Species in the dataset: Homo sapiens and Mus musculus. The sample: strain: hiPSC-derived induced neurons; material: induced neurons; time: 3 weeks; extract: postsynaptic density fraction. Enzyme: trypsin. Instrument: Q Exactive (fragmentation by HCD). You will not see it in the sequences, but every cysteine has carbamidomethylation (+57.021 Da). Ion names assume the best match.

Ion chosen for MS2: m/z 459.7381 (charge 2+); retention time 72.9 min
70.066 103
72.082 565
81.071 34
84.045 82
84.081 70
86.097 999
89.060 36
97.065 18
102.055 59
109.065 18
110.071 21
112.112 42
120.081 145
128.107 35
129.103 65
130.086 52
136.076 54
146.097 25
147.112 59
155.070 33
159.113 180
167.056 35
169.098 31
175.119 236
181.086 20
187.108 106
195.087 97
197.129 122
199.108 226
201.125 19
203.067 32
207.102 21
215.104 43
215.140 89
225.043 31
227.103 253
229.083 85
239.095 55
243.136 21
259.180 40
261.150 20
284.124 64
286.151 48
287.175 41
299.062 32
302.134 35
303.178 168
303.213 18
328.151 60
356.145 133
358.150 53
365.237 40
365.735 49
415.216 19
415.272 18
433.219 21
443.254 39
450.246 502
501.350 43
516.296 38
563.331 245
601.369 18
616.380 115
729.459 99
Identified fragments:
y1 +R 175.119
y3 +KM(+15.99) 450.246
y4 +I 563.331
b2 +PE 227.103
b3 +E 356.145
y3-17 433.219
a2 199.108
a3 328.151
imm P 70.066
imm E-18 84.045
imm K-17 84.081
imm L/I 86.097
imm E 102.055
Assignment: PEEIKM(+15.99)R - 45%; alternatively (+26.02)-EAELKM(+15.99)R - 15%; alternatively anything else - 40%
Observed mass: 917.462 Da